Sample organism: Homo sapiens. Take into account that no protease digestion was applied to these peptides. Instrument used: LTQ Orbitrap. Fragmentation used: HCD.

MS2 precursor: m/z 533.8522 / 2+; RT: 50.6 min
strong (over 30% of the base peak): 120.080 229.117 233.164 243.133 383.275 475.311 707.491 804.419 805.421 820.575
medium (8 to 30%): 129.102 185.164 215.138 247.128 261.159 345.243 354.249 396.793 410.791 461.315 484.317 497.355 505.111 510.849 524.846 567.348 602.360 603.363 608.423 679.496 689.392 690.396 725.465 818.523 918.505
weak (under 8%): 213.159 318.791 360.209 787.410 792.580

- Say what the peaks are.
  y2 +EV 247.13, y3 +L 360.21, b3 +RIL 383.28, b5 +PK 608.42, b6 +V 707.49, b6++ 354.25, b7 +L 820.58, b7++ 410.79, b8++ +E 475.31, y2-H2O 229.12, b6-H2O++ 345.24, a6 679.50, a7 792.58, prec-H2O++ 524.85, int. PKVLE 567.35

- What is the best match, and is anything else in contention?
  RILPKVLEV
Conf.: high
Alternatives: none

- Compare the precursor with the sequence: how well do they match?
  With a calculated m/z of 533.8528, the error comes to -1.1 ppm.

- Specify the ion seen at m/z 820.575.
  m/z 820.575 corresponds to b7, i.e. the first 7 residues (RILPKVL), charge 1+.

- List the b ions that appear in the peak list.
  b3, b5, b6, b7 and b8.

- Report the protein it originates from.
  Cytosolic 10-formyltetrahydrofolate dehydrogenase (ALDH1L1, O75891), residues 333 to 341.